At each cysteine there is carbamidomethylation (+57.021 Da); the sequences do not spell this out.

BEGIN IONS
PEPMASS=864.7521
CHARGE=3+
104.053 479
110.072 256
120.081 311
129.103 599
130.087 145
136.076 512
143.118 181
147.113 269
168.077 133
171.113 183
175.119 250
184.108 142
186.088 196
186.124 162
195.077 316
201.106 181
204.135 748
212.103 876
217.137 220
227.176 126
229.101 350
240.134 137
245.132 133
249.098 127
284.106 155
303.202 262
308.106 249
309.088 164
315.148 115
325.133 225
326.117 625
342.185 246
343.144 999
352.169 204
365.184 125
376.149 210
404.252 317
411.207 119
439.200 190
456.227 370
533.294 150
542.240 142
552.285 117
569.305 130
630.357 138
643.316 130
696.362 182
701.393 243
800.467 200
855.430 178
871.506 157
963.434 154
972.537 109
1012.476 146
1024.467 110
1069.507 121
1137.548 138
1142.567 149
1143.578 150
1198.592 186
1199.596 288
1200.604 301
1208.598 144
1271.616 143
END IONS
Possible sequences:
1. NPMIIVGSGVTDHGDANAFYETVGK [0.90]
PTMs: none; Calculated mass: 2591.2326 Da; Precursor error: +0.7 ppm; Backbone bonds with an ion: 10 of 24; Species: Neurospora crassa; Observed mass: 2591.234 Da
Peak annotations: 104.053 = imm. M; 110.072 = imm. H; 120.081 = imm. F; 129.103 = y1-H2O; 130.087 = y1-NH3; 136.076 = imm. Y; 147.113 = y1; 184.108 = a2; 186.088 = int. AN; 186.124 = y2-H2O; 195.077 = b2-NH3; 201.106 = int. PM-CO; 204.135 = y2; 212.103 = b2; 217.137 = int. MI-CO; 227.176 = int. II; 229.101 = int. PM; 245.132 = int. MI; 303.202 = y3; 315.148 = a3; 325.133 = b3-H2O; 326.117 = b3-NH3; 342.185 = int. PMI; 343.144 = b3; 404.252 = y4; 439.200 = b4-NH3; 456.227 = b4; 533.294 = y5; 552.285 = b5-NH3; 569.305 = b5; 696.362 = y6; 1012.476 = y20++

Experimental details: organism=Neurospora crassa. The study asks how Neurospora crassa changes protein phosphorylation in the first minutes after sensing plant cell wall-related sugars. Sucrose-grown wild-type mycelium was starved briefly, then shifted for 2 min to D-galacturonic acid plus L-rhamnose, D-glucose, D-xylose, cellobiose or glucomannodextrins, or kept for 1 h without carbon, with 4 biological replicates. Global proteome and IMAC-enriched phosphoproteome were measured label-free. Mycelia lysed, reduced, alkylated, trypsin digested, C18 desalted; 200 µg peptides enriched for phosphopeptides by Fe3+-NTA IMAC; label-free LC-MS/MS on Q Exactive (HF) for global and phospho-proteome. Sample conditions: strain: FGSC 2489; genotype: wild type; medium: Vogel's salts, pre-grown on 2% sucrose; treatment: D-galacturonic acid + L-rhamnose; dose: 1 mM each; time: 2 minute. Protease for the digest: trypsin.